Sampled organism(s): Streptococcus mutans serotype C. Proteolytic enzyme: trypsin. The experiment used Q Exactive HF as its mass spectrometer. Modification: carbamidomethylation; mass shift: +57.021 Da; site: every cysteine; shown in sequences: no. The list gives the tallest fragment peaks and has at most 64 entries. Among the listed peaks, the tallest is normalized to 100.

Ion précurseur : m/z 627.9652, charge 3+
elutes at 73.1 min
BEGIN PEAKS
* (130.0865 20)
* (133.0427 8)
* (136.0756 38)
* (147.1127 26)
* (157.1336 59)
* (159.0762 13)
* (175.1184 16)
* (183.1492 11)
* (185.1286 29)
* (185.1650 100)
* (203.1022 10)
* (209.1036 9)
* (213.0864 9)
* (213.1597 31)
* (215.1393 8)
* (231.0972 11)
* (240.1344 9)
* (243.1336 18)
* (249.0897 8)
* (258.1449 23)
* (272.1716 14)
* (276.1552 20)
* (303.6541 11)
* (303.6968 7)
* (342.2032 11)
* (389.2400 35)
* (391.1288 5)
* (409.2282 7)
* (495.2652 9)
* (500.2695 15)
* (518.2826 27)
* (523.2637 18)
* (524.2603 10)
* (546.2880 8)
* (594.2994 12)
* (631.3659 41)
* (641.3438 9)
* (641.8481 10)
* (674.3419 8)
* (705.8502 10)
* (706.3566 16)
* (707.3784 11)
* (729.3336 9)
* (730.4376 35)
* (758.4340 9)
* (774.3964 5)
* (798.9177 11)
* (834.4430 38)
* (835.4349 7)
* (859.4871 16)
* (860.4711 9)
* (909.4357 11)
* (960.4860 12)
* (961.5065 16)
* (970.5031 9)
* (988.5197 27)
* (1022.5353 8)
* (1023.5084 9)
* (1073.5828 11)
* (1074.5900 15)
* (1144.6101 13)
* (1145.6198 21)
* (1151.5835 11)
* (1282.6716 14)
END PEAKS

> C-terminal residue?
Lysine, K.

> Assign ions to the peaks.
y1+ +K at 147.1127, y2+ +E at 276.1552, y3+ +L at 389.2400, y4+ +E at 518.2826, y5+ +L at 631.3659, y6+ +V at 730.4376, y8+ +EE at 988.5197, b2+ +AL at 185.1286, y1-NH3+ at 130.0865, y2-H2O+ at 258.1449, y4-H2O+ at 500.2695, y8-H2O+ at 970.5031, a2+ at 157.1336, internal EVL at 342.2032, internal TEC at 391.1288, Imm-C(cam) at 133.0427

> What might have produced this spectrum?
1. ALTECATM(+15.99)EEVLELEK | very high

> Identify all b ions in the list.
b2.

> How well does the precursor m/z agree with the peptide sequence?
Compared with the calculated m/z (627.9655), the error amounts to -0.5 ppm.

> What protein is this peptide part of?
Phosphoenolpyruvate-protein phosphotransferase (ptsI, P45595), residues 556 to 571.